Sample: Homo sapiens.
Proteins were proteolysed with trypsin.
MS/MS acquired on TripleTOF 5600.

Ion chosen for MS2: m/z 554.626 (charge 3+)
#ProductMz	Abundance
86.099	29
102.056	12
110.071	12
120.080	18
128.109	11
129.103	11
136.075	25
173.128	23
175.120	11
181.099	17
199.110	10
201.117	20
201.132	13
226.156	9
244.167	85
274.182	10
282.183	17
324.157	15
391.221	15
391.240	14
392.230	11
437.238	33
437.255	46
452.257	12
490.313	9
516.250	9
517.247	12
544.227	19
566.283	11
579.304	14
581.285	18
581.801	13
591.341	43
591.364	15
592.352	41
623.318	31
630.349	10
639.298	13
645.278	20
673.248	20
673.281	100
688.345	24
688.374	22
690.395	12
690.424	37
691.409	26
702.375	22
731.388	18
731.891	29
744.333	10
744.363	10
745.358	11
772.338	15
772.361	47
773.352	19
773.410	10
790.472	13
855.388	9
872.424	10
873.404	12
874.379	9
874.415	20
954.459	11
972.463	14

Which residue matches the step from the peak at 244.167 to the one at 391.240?
Subtraction gives 147.073, which matches the residue mass of phenylalanine (F) (147.068).

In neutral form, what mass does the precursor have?
Evaluating 3 × (m/z − 1.00728) gives 1660.856 Da.

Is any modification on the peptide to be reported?
No, there is none to report.

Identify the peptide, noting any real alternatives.
VTPPEGYEVVTVFPK
Reliability: confident, 99%
Other possibilities: none found

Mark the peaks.
244.167  y2
391.240  y3
591.341  y5
690.424  y6
731.388  y13++
581.285  b6
744.363  b7
873.404  b8
972.463  b9
129.103  y1-H2O
226.156  y2-H2O
773.410  y14-NH3++
855.388  b8-H2O
954.459  b9-H2O
173.128  a2
324.157  internal PPE
102.056  imm E
120.080  imm F
136.075  imm Y
731.891  y13++ 13C

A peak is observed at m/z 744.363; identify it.
The peak at m/z 744.363 is b7: the first 7 residues (VTPPEGY), charge 1+.